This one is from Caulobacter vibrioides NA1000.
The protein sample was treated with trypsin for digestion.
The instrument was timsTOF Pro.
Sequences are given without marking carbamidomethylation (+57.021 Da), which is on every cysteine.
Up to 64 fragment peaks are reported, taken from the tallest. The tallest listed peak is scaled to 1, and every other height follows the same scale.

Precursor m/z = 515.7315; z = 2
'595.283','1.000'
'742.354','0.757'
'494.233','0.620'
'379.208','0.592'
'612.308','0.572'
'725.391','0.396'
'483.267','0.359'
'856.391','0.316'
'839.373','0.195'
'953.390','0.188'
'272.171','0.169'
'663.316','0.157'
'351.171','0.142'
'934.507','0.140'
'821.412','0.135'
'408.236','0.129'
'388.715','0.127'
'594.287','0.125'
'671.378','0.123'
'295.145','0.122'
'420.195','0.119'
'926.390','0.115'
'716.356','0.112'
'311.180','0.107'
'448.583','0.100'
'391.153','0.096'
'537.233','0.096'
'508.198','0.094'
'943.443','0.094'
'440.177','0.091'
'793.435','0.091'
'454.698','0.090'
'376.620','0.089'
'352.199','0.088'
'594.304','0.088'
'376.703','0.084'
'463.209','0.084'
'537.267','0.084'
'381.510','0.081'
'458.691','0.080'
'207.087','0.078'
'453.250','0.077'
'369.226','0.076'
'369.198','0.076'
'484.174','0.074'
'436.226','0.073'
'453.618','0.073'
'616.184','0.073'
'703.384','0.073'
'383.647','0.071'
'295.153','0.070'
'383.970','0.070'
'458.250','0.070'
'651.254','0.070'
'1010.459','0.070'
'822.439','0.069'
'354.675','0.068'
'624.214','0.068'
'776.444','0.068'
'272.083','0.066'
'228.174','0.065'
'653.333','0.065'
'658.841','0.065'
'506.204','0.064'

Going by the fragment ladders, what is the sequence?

Precursor m/z 515.7315 at 2+ works out to 1029.448 Da neutral mass.

The y-ion series, read from the C-terminus, with a start of 19.018 (water plus a proton):
y? 379.208: +360.190 = a gap that this step does not resolve
y? 494.233: +115.025 = D
y? 595.283: +101.050 = T
y? 742.354: +147.071 = F
y? 856.391: +114.037 = N
Intact peptide (MH+) less the final y ion: 174.06 = perhaps S + S

That gives {174.06}NFTD{360.190}; these steps do not settle the rest.

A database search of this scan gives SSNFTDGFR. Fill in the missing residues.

The gap of 174.06 is SS, calculated 174.064.
The gap of 360.190 is GFR, calculated 360.191.
Peptide mass: 1029.452 Da (calculated).

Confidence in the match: 99%
Explained peaks:
| m/z | ion |
|---|---|
| 379.208 | y3 |
| 494.233 | y4 |
| 595.283 | y5 |
| 742.354 | y6 |
| 856.391 | y7 |
| 943.443 | y8 |
| 537.233 | b5 |
| 839.373 | y7-NH3 |
| 420.195 | y7-NH3++ |
| 926.390 | y8-NH3 |
| 463.209 | y8-H2O++ |
| 272.083 | b3-NH3 |
Further peaks fit a co-eluting peptide: GGAHITGGGLIENPPR [z=3] - y2 272.171, y3 369.226, b5 436.226, y4 483.267, y5 612.308, y6 725.391, b11 934.507